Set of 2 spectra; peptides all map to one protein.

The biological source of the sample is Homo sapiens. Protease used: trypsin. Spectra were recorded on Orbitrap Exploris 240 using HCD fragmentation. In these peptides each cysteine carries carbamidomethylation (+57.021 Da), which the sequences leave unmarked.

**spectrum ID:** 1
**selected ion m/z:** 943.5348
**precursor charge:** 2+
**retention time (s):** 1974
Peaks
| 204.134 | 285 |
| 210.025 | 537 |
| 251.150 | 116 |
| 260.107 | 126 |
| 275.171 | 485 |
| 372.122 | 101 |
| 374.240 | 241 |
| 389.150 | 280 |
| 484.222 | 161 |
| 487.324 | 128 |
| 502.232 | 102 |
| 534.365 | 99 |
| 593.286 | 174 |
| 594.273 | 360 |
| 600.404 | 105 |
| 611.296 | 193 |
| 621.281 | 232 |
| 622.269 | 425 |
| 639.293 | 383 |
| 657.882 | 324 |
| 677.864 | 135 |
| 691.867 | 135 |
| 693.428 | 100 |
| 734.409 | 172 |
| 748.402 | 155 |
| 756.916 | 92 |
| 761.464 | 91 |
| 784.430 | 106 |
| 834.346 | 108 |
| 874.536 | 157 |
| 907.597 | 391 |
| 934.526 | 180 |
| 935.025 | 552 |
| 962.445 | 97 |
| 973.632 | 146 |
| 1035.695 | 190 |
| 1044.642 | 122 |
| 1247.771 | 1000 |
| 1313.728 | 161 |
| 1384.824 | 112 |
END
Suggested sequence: QMELHPDKPPILLVAGK
Confidence in the match: 99%
Fragment assignments:
  1247.771 y12
  935.025 precursor-NH3^2
  275.171 y3
  622.269 b5-NH3
  907.597 y9
  639.293 b5
  204.134 y2
  389.150 b3
  374.240 y4
  621.281 b5-H2O
  611.296 a5
  1035.695 y10
  934.526 precursor-H2O^2
  484.222 b4-H2O
  748.402 b13-NH3^2
  691.867 b12-NH3^2
  487.324 y5
  260.107 b2
  251.150 int. LH
  1384.824 y13
  834.346 b7-NH3
  600.404 y6
  502.232 b4
  372.122 b3-NH3
  534.365 int. PPILL
  962.445 b8-NH3
  756.916 b13^2

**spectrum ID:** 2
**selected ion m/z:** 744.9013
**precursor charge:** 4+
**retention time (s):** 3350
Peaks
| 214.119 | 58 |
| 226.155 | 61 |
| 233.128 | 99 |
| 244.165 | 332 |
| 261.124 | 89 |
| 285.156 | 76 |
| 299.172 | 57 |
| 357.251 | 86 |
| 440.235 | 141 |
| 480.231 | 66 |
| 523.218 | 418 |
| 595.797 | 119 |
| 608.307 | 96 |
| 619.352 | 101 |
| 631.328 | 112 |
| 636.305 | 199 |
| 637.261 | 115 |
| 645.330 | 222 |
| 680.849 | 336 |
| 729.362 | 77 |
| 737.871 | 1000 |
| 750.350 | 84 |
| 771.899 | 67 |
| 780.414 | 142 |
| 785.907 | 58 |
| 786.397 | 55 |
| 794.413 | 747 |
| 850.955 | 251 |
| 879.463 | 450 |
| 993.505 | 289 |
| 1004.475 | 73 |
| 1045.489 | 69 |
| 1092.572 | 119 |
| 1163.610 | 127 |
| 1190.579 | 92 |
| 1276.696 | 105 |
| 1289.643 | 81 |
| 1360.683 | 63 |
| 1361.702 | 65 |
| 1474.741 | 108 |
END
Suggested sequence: YSKDRIYTYVANILIAVNPYFDIPK
Confidence in the match: 99%
Fragment assignments:
  737.871 b12^2
  794.413 b13^2
  879.463 y7
  523.218 int. PYFD
  680.849 b11^2
  244.165 y2
  993.505 y8
  850.955 b14^2
  645.330 b10^2
  636.305 int. PYFDI
  440.235 y7^2
  1163.610 y10
  1092.572 y9
  595.797 b9^2
  1474.741 b12
  1276.696 y11
  619.352 y5
  233.128 int. PY-CO
  1190.579 b9
  261.124 int. PY
  357.251 y3
  1289.643 b10
  729.362 b12-NH3^2
  285.156 int. VAN
  1360.683 b11
  226.155 y2-H2O
  214.119 int. VN
  785.907 b13-NH3^2
  299.172 int. ANI

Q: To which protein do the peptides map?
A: Unconventional myosin-VI (MYO6, Q9UM54).

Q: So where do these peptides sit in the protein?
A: YSKDRIYTYVANILIAVNPYFDIPK (81-105), QMELHPDKPPILLVAGK (1214-1230).

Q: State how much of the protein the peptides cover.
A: Residue count: 42 covered of 1294 total (3%).